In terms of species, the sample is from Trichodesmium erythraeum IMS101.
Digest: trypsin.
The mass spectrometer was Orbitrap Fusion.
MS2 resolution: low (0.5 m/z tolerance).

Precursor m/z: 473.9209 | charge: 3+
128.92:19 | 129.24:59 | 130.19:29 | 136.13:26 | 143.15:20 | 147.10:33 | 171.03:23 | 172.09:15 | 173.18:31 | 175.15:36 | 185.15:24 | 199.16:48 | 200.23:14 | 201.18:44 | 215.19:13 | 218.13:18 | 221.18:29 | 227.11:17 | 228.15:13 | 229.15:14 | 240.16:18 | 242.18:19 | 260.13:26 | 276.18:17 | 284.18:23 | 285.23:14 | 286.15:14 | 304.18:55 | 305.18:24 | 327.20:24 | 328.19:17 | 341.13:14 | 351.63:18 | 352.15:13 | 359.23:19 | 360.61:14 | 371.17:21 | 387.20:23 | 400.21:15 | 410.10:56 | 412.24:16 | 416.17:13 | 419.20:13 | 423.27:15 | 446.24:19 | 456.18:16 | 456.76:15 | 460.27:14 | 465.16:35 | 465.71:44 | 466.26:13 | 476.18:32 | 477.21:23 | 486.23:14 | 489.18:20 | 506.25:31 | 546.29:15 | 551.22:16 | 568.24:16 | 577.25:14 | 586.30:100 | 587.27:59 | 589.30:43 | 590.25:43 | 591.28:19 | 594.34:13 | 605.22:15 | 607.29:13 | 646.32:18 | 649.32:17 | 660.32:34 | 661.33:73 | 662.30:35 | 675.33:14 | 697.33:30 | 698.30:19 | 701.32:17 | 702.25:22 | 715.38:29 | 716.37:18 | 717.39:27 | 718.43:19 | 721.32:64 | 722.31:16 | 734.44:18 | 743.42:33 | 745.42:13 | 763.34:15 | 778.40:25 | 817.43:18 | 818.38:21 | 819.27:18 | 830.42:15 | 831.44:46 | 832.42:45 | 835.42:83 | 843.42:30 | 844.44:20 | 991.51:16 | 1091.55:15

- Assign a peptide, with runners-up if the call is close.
  AGSLTFKEPDNLK, 99%

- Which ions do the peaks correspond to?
  b2 at 128.92; y1 at 147.10; y2-H2O at 242.18; y2 at 260.13; b5-H2O at 412.24; y4 at 489.18; y9(2+) at 546.29; b6 at 577.25; y5 at 586.30; y11(2+) at 646.32; y6 at 715.38; y7 at 843.42; y7 M+1 at 844.44; y9 at 1091.55

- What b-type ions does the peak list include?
  b2 and b6.

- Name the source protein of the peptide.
  1-deoxy-D-xylulose 5-phosphate reductoisomerase (dxr, Q119E5), residues 310 to 322.

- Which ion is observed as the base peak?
  That peak, m/z 586.30, is y5: the last 5 residues (PDNLK), charge 1+.